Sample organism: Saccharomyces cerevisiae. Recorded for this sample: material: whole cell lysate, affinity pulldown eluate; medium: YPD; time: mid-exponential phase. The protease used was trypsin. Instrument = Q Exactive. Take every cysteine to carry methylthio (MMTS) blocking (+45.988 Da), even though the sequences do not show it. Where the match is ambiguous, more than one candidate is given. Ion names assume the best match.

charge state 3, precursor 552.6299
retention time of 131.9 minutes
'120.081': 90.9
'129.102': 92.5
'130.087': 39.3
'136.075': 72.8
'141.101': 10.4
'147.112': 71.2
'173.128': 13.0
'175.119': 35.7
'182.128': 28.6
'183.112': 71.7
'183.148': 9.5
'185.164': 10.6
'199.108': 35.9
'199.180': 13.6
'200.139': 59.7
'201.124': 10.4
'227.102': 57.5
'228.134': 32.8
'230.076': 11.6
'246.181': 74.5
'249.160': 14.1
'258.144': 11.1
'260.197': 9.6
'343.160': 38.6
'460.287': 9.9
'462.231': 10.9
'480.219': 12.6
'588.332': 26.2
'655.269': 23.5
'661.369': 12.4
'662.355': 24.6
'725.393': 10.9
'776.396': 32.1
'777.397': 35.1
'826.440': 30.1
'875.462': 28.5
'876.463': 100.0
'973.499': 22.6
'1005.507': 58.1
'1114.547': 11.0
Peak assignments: 147.112 is y1 | 246.181 is y2 | 588.332 is y5 | 725.393 is y6 | 826.440 is y7 | 973.499 is y8 | 228.134 is b2 | 129.102 is y1-H2O | 130.087 is y1-NH3 | 200.139 is a2 | 343.160 is internal-IND | 480.219 is internal-HLND | 120.081 is immonium F
Peptide: QVINDLFTHLNDVK
ID confidence: 0.99
Modifications: none; Elemental formula: C74H118N20O23; Calculated mass: 1654.8679 Da; Error: +0.0 ppm; Share of listed intensity explained: 44%; Cleavages seen: 7 of 13; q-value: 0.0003; Neutral mass: 1654.868 Da; Order not shown by the fragments: Q1-V2, I3-L6, L10-D12